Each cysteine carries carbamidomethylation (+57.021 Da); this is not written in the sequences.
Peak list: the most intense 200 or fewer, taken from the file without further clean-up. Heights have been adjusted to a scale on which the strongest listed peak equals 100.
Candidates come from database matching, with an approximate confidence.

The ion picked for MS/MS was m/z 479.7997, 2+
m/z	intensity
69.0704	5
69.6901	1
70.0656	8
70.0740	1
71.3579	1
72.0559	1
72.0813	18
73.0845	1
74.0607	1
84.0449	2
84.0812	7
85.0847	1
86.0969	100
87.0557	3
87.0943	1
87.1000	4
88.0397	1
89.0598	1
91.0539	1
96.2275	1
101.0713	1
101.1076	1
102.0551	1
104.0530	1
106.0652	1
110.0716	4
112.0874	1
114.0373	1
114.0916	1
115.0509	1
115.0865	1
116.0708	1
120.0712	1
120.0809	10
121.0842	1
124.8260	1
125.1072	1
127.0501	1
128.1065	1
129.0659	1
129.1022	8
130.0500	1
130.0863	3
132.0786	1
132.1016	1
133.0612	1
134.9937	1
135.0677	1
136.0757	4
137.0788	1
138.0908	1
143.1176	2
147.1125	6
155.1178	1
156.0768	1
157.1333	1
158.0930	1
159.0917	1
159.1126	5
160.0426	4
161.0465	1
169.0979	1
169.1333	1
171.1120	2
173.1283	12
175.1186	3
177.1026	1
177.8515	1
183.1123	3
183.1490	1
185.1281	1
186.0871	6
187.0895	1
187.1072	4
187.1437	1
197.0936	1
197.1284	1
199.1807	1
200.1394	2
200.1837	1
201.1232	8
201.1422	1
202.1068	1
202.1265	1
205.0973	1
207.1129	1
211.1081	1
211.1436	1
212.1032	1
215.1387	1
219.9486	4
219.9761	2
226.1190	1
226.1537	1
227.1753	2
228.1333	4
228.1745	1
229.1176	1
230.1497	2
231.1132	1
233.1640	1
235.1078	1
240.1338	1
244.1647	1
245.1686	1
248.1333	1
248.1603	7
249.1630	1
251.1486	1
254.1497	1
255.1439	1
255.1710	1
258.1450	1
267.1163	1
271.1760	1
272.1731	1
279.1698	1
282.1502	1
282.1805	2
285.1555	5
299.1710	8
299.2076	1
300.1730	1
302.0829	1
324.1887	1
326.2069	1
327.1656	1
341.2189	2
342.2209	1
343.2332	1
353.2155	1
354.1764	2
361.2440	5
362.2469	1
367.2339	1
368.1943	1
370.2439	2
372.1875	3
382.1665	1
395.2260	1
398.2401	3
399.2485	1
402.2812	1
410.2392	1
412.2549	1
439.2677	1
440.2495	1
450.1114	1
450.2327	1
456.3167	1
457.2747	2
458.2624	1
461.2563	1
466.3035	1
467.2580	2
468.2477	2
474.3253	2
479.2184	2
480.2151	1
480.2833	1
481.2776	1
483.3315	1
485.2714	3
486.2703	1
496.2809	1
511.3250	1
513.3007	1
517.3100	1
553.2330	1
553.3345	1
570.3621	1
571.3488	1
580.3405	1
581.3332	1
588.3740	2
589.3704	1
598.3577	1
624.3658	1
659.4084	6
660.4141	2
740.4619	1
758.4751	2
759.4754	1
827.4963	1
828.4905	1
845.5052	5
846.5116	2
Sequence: ISVANLLTK - 0.99
PTMs: none | Backbone bonds with an ion: 8 of 8 | Protein's organism: Plasmodium falciparum
What each peak is: 72.08 (immonium V), 73.08 (immonium V iso1), 74.06 (immonium T), 84.08 (immonium K-NH3), 85.08 (immonium K-NH3 iso1), 86.10 (immonium L/I), 87.06 (immonium N), 87.10 (immonium L/I iso1), 101.11 (immonium K), 129.10 (y_1-H2O), 130.09 (y_1-NH3), 143.12 (internal VA-CO), 147.11 (y_1), 158.09 (internal AN-CO), 159.11 (internal SV-CO), 169.10 (internal SV-H2O), 171.11 (internal VA), 173.13 (a_2), 183.11 (b_2-H2O), 186.09 (internal AN), 187.09 (internal AN iso1), 187.11 (internal SV), 187.14 (internal LT-CO), 197.13 (internal LT-H2O), 199.18 (internal LL-CO), 200.14 (internal NL-CO), 200.18 (internal LL-CO iso1), 201.12 (b_2), 201.14 (internal NL-CO iso1), 202.13 (b_2 iso1), 215.14 (internal LT), 227.18 (internal LL), 228.13 (internal NL), 230.15 (y_2-H2O), 240.13 (internal SVA-H2O), 248.16 (y_2), 249.16 (y_2 iso1), 258.15 (internal SVA), 282.18 (b_3-H2O), 285.16 (internal VAN), 299.17 (internal ANL), 300.17 (internal ANL iso1), 341.22 (internal NLL), 342.22 (internal NLL iso1), 343.23 (y_3-H2O), 353.22 (b_4-H2O), 361.24 (y_3), 362.25 (y_3 iso1), 372.19 (internal SVAN), 398.24 (internal VANL), 412.25 (internal ANLL), 456.32 (y_4-H2O), 457.27 (a_5), 467.26 (b_5-H2O), 468.25 (b_5-NH3), 474.33 (y_4), 485.27 (b_5), 486.27 (b_5 iso1), 570.36 (y_5-H2O), 571.35 (y_5-NH3), 580.34 (b_6-H2O), 581.33 (b_6-NH3), 588.37 (y_5), 598.36 (b_6), 659.41 (y_6), 660.41 (y_6 iso1), 740.46 (y_7-H2O), 758.48 (y_7), 759.48 (y_7 iso1), 827.50 (y_8-H2O), 845.51 (y_8), 846.51 (y_8 iso1)

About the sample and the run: Taxonomy: Plasmodium falciparum 3D7. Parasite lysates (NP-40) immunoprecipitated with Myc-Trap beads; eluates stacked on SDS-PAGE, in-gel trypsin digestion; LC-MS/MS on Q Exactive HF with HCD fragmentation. The sample: genotype: episomal PfRbx1-myc expression; treatment: Myc-Trap immunoprecipitation; extract: anti-Myc immunoprecipitate eluate. Cleavage enzyme: trypsin. Precursors were fragmented using HCD; instrument: Q Exactive HF.